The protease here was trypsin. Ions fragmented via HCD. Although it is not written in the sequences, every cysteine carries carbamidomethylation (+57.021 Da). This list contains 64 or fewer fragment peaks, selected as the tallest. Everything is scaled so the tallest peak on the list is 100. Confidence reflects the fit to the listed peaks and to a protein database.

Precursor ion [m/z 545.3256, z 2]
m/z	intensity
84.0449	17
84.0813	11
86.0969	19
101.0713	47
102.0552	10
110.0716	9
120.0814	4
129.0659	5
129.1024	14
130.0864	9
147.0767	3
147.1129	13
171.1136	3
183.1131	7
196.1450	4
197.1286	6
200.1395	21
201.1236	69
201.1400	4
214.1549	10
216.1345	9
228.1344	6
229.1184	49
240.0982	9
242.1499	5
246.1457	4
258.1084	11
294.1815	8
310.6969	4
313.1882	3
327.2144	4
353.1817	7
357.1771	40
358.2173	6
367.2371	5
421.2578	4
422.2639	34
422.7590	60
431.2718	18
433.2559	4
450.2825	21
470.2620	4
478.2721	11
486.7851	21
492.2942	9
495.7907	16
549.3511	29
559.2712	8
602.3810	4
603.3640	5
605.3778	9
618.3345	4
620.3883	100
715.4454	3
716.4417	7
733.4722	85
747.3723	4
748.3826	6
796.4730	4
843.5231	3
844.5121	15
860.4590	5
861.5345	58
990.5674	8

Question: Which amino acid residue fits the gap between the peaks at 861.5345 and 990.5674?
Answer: gap=129.0329; residue=glutamate (E); residue mass=129.0426

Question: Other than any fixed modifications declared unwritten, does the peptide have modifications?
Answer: Modifications to report: none.

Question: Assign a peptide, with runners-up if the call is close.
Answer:
1. VEQLAVRFK | almost certain, 99%

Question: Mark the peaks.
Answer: y1+ at 147.11 | y2+ at 294.18 | y3+ at 450.28 | y4+ at 549.35 | y5+ at 620.39 | y5++ at 310.70 | y6+ at 733.47 | y6++ at 367.24 | y7+ at 861.53 | y7++ at 431.27 | y8+ at 990.57 | y8++ at 495.79 | b2+ at 229.12 | b3+ at 357.18 | b4+ at 470.26 | b7+ at 796.47 | y1-H2O+ at 129.10 | y1-NH3+ at 130.09 | y3-NH3+ at 433.26 | y5-NH3+ at 603.36 | y6-NH3+ at 716.44 | y7-NH3+ at 844.51 | y7-NH3++ at 422.76 | y8-H2O++ at 486.79 | a2+ at 201.12 | AV internal at 171.11 | QL-CO internal at 214.15 | EQ-H2O internal at 240.10 | QL internal at 242.15 | EQ internal at 258.11 | QLA internal at 313.19 | AVR internal at 327.21 | immonium E-H2O at 84.04 | immonium K-NH3 at 84.08 | immonium L/I at 86.10 | immonium Q at 101.07 | immonium E at 102.06 | immonium F at 120.08

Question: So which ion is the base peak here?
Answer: The peak at m/z 620.3883 is assigned to y5+, which represents the last 5 residues (AVRFK), charge 1+.

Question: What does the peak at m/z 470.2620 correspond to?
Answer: m/z 470.2620 = b4+; the first 4 residues (VEQL), charge 1+.

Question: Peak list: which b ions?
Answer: b2, b3, b4 and b7.